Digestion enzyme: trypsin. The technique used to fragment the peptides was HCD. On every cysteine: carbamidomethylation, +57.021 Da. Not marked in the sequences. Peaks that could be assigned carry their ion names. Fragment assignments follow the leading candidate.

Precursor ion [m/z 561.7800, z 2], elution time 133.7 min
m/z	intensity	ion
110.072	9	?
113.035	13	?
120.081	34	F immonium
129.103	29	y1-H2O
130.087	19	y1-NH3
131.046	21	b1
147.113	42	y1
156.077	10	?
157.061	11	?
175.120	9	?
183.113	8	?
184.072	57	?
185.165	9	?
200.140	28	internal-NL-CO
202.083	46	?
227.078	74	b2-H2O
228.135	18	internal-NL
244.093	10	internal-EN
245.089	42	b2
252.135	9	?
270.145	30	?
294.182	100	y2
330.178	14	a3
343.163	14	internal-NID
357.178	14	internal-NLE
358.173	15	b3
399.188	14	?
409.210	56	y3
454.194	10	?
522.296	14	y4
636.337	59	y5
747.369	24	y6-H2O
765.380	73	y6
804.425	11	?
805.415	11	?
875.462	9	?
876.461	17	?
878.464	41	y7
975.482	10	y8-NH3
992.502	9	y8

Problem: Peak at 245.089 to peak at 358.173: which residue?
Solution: Measured gap 113.084 versus residue mass 113.084: a match to leucine or isoleucine (L/I).

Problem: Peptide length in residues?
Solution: The peptide is 9 residues long.

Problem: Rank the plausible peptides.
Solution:
1. [+43.0058]-SNLENIDFK: 90%

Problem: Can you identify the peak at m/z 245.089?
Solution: mz=245.089; ion=b2; description=the first 2 residues (SN), charge 1+

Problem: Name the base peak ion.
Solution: m/z 294.182: y2, the last 2 residues (FK), charge 1+.

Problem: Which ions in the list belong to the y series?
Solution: y1, y2, y3, y4, y5, y6, y7 and y8.

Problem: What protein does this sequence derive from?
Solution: Adenylosuccinate lyase (ADSL, P30566), residues 67 to 75.